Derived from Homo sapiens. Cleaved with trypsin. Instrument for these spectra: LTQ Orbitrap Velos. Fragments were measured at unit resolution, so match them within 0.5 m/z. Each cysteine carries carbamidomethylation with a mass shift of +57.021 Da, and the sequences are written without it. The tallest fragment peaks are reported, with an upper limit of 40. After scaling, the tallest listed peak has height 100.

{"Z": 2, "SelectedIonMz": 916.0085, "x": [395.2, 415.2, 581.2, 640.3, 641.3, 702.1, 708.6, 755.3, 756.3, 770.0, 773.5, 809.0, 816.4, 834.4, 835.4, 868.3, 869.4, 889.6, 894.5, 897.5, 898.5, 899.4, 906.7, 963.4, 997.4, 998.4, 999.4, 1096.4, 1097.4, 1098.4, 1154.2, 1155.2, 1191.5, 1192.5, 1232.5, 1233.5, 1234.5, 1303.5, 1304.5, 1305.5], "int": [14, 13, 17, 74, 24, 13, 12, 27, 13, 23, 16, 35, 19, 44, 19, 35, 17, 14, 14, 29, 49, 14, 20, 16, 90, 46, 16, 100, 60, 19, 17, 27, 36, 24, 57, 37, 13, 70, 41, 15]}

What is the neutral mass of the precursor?
Neutral mass: 1830.002 Da; formula: (m/z − 1.00728) × 2.

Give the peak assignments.
y3 (395.2); y5 (640.3); y6 (755.3); y7 (868.3); y8 (997.4); y9 (1096.4); y10 (1232.5); y11 (1303.5); y13^2 (773.5); y14^2 (809.0); b4 (415.2); b8 (834.4); b9 (963.4); b11 (1191.5); b6-18 (581.2); b8-18 (816.4); y5+i (641.3); y6+i (756.3); b8+i (835.4); y7+i (869.4); y8+i (998.4); y9+i (1097.4); b11+i (1192.5); y10+i (1233.5); y11+i (1304.5)

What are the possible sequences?
TLAEIAK(+8)VELDNMPLR(+10) 99%

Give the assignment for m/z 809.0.
m/z 809.0 is y14^2: the last 14 residues (AEIAKVELDNMPLR), charge 2+.

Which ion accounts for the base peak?
The ion y9 gives the peak at m/z 1096.4; it corresponds to the last 9 residues (VELDNMPLR), charge 1+.

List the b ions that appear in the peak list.
b4, b8, b9 and b11.